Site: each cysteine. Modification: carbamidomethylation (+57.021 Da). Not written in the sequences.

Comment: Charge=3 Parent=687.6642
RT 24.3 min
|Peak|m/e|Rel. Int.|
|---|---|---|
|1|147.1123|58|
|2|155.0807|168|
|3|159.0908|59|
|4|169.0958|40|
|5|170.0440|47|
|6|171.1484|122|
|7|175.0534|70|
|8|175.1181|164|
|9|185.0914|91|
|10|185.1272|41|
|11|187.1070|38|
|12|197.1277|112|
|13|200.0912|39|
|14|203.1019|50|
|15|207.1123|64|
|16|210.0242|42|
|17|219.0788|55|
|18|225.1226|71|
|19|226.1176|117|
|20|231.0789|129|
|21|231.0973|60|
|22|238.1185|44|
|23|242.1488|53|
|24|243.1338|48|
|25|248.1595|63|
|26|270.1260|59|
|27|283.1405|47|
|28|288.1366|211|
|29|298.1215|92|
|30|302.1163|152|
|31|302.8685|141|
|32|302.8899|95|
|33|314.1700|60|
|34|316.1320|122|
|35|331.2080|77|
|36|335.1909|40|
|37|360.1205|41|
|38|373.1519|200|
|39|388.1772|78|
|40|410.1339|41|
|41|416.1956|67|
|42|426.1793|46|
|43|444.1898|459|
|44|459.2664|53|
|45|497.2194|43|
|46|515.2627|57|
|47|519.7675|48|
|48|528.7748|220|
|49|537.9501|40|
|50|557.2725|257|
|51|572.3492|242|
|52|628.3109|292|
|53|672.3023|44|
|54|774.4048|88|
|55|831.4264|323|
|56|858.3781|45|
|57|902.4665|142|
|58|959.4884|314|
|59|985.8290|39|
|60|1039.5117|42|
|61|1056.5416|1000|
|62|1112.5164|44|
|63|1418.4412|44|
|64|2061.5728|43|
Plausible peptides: {"[+42.0106]-CIGAIAM[+15.9949]TEPGAGSDLQGVR": "fairly confident"}
Modified residues: acetylation on the N-terminus and oxidation on M7
Calculated mass: 2059.9667 Da
Precursor mass error: +2.0 ppm
From protein: Long-chain specific acyl-CoA dehydrogenase, mitochondrial (Acadl, P51174)
Location: 166-185
Measured neutral mass: 2059.971 Da
Order not fixed by the main ion series: C1-I2, M7-E9, S14-D15, G18-V19
Peak identities: 155.0807 internal-PG, 175.0534 a1, 175.1181 y1, 185.1272 internal-AI, 203.1019 internal-TE-CO, 219.0788 internal-AM[+15.9949], 226.1176 internal-PGA, 231.0973 internal-TE, 242.1488 internal-LQ, 283.1405 internal-PGAG, 288.1366 a2, 298.1215 b2-H2O, 316.1320 b2, 331.2080 y3, 373.1519 b3, 416.1956 a4, 426.1793 b4-H2O, 444.1898 b4, 459.2664 y4, 519.7675 y11-H2O^2+, 528.7748 y11^2+, 557.2725 b5, 572.3492 y5, 628.3109 b6, 774.4048 y7, 831.4264 y8, 858.3781 b8-H2O, 902.4665 y9, 959.4884 y10, 1039.5117 y11-NH3, 1056.5416 y11

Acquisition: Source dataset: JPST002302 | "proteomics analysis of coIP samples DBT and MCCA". The analysed material came from Mus musculus. Experimental condition: genotype: wild type; treatment: IgG control pull-down. Cleavage enzyme: trypsin. Mass spectrometer Q Exactive, fragmentation HCD.